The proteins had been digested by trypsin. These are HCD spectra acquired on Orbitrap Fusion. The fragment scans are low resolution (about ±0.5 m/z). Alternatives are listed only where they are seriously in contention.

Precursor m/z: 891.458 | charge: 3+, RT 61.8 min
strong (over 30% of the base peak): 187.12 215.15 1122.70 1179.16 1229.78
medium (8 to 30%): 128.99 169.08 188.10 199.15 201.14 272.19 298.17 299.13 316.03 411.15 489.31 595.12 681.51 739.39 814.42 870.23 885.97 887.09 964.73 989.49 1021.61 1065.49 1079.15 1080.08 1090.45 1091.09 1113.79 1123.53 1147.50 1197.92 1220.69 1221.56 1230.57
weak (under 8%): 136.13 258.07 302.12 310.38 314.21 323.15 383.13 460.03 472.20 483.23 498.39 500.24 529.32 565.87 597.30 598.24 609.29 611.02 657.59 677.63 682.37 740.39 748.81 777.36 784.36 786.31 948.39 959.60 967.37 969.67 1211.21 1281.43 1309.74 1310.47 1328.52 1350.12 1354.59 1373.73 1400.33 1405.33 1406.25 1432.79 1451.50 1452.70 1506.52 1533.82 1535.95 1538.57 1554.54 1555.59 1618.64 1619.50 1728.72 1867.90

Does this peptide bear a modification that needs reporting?
Yes, it has oxidation on M11.

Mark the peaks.
187.12 (a2), 1122.70 (y21 2+), 1229.78 (y23 2+), 215.15 (b2), 1179.16 (y22 2+), 298.17 (b3-H2O), 316.03 (b3), 1021.61 (y19 2+), 739.39 (y7 or b14 2+), 1079.15 (y20 2+), 1113.79 (y21-H2O 2+), 681.51 (y19 3+ or b13 2+), 411.15 (b4-H2O), 964.73 (y18 2+), 1220.69 (y23-H2O 2+), 128.99 (y1-H2O), 489.31 (y5), 201.14 (y2-NH3), 748.81 (y21 3+), 498.39 (b5-H2O), 314.21 (y3-NH3), 472.20 (y5-NH3), 1310.47 (y12)

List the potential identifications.
1. TLTISDNGVGM(ox)TRDEVIDHLGTIAK: firm

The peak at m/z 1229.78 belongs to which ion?
m/z 1229.78: y23 2+, the last 23 residues (TISDNGVGMTRDEVIDHLGTIAK), charge 2+.

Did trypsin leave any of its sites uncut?
1 skipped, after R13.